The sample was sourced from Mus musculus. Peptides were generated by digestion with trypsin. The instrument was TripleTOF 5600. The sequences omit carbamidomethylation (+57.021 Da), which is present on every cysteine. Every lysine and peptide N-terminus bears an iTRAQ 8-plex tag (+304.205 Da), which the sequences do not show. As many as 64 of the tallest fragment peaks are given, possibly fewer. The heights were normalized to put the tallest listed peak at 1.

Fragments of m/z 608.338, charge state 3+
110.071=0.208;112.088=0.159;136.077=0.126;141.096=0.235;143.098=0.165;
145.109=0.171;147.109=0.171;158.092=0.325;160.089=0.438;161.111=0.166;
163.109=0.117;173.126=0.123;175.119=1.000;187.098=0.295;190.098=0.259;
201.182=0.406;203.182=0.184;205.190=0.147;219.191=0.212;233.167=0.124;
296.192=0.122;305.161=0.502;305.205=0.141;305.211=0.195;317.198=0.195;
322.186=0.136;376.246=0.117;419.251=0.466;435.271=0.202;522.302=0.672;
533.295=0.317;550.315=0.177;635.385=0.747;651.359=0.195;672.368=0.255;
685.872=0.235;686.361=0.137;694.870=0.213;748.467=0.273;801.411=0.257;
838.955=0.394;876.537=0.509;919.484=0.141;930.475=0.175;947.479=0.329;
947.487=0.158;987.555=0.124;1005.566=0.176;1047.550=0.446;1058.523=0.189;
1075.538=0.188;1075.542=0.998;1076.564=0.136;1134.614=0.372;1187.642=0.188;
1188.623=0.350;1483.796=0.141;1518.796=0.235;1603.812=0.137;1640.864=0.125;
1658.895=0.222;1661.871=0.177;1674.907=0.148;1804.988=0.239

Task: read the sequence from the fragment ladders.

Since the precursor at m/z 608.338 has charge 3+, its neutral mass is 1821.992 Da.

y ladder (C-terminus first), start = water + proton (19.018):
y1 175.119: +156.101 = R
y2 322.186: +147.067 = F
y3 435.271: +113.085 = L/I
y4 522.302: +87.031 = S
y5 635.385: +113.083 = L/I
y6 748.467: +113.082 = L/I
y7 876.537: +128.070 = Q
y8 1005.566: +129.029 = E
y9 1134.614: +129.048 = E
From: last y ion; to: whole peptide (MH+); difference: 688.39 = residues not identified by this step

b ions, from the N-terminus, starting at a proton (1.007):
b1 419.251: +418.244 = N with the terminal +304.21
b2 533.295: +114.044 = N
b 947.487: +414.192 = residues not identified by this step
b 1075.542: +128.055 = Q
b 1188.623: +113.081 = L/I

Joining the ladders at b 533.295 and y 1134.614: 156.10 = R

The matched peptide is NNREEQIISLFR, calculated mass 1822.000 Da. The steps do not tell L from I, so the letters chosen there are not shown by the ladders.

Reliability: 99%
Interpreted peaks: {"112.09": "R-NH3 immonium", "158.09": "y1-NH3", "175.12": "y1", "305.16": "y2-NH3", "305.21": "cleaved tag", "322.19": "y2", "419.25": "b1", "435.27": "y3", "522.30": "y4", "533.30": "b2", "635.39": "y5", "651.36": "b8^2", "672.37": "b3-NH3", "685.87": "b9-H2O^2", "686.36": "b9-NH3^2", "694.87": "b9^2", "748.47": "y6", "801.41": "b4-NH3", "876.54": "y7", "919.48": "a5", "947.49": "b5", "987.56": "y8-H2O", "1005.57": "y8", "1047.55": "a6", "1058.52": "b6-NH3", "1075.54": "b6", "1134.61": "y9", "1188.62": "b7", "1483.80": "b10-H2O"}